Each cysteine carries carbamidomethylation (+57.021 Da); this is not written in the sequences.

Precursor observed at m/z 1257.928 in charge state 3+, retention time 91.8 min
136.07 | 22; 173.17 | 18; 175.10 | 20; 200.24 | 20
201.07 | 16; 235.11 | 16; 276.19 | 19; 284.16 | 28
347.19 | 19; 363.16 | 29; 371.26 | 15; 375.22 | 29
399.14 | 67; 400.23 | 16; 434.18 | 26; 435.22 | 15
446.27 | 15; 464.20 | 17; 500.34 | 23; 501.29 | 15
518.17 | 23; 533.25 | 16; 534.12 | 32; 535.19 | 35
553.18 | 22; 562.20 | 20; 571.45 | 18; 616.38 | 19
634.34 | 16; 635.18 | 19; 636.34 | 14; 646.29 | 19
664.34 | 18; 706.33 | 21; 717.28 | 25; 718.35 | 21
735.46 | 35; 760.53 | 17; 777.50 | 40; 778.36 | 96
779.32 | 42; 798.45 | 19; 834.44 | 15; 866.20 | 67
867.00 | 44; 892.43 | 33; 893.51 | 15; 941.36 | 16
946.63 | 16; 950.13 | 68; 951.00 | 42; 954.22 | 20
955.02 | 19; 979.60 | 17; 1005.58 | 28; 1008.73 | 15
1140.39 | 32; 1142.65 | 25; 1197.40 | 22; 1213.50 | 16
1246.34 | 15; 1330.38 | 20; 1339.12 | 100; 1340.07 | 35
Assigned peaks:
m/z 175.10: y1
m/z 375.22: y3
m/z 706.33: y6
m/z 777.50: y7
m/z 892.43: y8
m/z 1005.58: y9
m/z 1142.65: y10
m/z 866.20: y16++
m/z 950.13: y18++
m/z 1197.40: y22++
m/z 798.45: y22+++
m/z 1339.12: y25++
m/z 664.34: b6
m/z 735.46: b7
m/z 834.44: b8
m/z 284.16: b3-H2O
m/z 371.26: b4-H2O
m/z 646.29: b6-H2O
m/z 717.28: b7-H2O
m/z 979.60: b9-H2O
m/z 173.17: a2
m/z 760.53: y7-NH3 or y21+++
m/z 136.07: immonium Y
m/z 893.51: y8 M+1
Putative peptide: SITSM[+15.9949]QAVYVPADDYTDPAPATTFAHLDATTELSR, probability 0.90
PTMs: oxidation on M5
Residues the ladder does not order: S1-Q6, Y9-V10, P11-D13, D14-D17, P18-A19, P20-A25, T30-E32, L33-S34

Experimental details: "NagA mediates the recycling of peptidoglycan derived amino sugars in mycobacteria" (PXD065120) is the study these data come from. Species sampled: Mycolicibacterium smegmatis. The sample: material: whole cells; medium: Middlebrook 7H9; time: mid-exponential phase (OD600 0.8); genotype: nagA deletion mutant. Proteins were digested with trypsin. Instrument | Orbitrap Fusion. Expect fragment mass errors of up to 0.5 m/z.